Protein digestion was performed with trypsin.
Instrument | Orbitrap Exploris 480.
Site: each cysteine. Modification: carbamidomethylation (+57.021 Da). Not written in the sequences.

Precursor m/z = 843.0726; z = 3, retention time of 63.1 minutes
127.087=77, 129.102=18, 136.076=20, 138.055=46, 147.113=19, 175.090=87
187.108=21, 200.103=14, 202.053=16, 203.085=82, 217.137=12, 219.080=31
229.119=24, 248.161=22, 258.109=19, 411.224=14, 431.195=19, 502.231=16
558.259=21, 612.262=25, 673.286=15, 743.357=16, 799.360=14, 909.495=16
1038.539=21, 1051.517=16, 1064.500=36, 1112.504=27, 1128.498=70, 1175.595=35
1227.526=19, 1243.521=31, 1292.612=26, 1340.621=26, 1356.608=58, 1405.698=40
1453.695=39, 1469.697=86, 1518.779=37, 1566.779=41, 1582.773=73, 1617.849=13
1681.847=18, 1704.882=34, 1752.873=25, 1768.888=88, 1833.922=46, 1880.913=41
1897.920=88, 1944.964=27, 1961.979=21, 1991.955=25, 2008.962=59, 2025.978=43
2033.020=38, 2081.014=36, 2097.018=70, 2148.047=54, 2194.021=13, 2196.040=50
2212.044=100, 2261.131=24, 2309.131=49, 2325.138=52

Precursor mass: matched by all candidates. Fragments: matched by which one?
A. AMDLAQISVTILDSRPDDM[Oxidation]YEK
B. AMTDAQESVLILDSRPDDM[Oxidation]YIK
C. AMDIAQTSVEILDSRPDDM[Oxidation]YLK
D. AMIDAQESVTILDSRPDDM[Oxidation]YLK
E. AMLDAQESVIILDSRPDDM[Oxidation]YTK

E - AMLDAQESVIILDSRPDDM[Oxidation]YTK. Matched fragment ions of the b and y series: 8 for A, 3 for B, 8 for C, 12 for D and 20 for E.

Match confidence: confident
Labelled peaks:
129.102	y1-18
136.076	immonium Y
147.113	y1
175.090	a2
187.108	int SV
200.103	int AQ
203.085	b2
229.119	int LD
248.161	y2
258.109	int QE
411.224	y3
431.195	b4
502.231	b5
558.259	y4
673.286	y5
1064.500	y9-64
1128.498	y9
1243.521	y10
1292.612	y11-64
1356.608	y11
1405.698	y12-64
1469.697	y12
1518.779	y13-64
1582.773	y13
1617.849	y14-64
1681.847	y14
1704.882	y15-64
1768.888	y15
1833.922	y16-64
1897.920	y16
1961.979	y17-64
2008.962	y17-17
2025.978	y17
2033.020	y18-64
2097.018	y18
2148.047	y19-64
2194.021	y19-18
2212.044	y19
2261.131	y20-64
2325.138	y20